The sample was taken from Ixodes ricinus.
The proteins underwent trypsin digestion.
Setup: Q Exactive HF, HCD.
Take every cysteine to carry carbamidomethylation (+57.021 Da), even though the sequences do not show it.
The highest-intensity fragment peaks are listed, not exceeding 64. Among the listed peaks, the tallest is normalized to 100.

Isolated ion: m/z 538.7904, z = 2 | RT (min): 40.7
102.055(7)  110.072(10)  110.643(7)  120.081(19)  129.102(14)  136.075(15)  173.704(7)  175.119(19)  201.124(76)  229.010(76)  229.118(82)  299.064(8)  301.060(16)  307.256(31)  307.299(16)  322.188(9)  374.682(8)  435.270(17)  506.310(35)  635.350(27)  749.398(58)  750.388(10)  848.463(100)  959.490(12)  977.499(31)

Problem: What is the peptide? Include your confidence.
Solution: VEVNEAIFR
P(correct): 99%

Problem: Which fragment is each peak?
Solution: immonium E at 102.055; immonium F at 120.081; y1 at 175.119; a2 at 201.124; b2 at 229.118; y2 at 322.188; y3 at 435.270; y4 at 506.310; y5 at 635.350; y6 at 749.398; y7 at 848.463; y8-H2O at 959.490; y8 at 977.499

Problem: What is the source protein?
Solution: Transaldolase (A0A0K8RE52), residues 287 to 295 (not unique: other genes encoding it, 1).